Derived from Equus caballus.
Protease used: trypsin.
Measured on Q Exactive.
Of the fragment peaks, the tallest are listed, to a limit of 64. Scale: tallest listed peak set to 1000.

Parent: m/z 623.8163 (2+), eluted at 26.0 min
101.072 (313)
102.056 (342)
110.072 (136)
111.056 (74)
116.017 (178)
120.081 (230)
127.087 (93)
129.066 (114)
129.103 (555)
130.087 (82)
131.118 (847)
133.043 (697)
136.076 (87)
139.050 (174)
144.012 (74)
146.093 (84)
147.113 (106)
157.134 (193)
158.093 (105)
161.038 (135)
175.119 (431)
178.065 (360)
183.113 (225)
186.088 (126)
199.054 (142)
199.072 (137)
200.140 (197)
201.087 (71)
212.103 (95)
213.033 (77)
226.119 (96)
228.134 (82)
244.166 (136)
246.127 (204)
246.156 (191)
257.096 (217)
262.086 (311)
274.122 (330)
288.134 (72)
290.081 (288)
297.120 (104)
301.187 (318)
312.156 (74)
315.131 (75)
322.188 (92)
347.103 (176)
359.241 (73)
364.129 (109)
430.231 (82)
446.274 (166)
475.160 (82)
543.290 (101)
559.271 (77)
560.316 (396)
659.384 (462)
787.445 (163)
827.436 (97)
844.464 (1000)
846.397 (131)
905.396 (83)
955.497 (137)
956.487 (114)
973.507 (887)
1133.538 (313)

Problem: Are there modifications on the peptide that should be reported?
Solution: Yes. The peptide carries the following: carbamidomethylation on C2.

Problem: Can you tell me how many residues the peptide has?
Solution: The peptide is 11 residues long.

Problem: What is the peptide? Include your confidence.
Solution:
1) IC(cam)EGQVNSLAR - confident

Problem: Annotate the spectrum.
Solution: 101.072 is Imm-Q; 102.056 is Imm-E; 133.043 is Imm-C(cam); 158.093 is y1-17; 175.119 is y1; 246.127 is a2; 246.156 is y2; 274.122 is b2; 297.120 is internal EGQ-18; 315.131 is internal EGQ; 347.103 is internal C(cam)EG; 359.241 is y3; 446.274 is y4; 475.160 is internal C(cam)EGQ; 543.290 is y5-17; 560.316 is y5; 659.384 is y6; 787.445 is y7; 827.436 is y8-17; 844.464 is y8; 955.497 is y9-18; 956.487 is y9-17; 973.507 is y9; 1133.538 is y10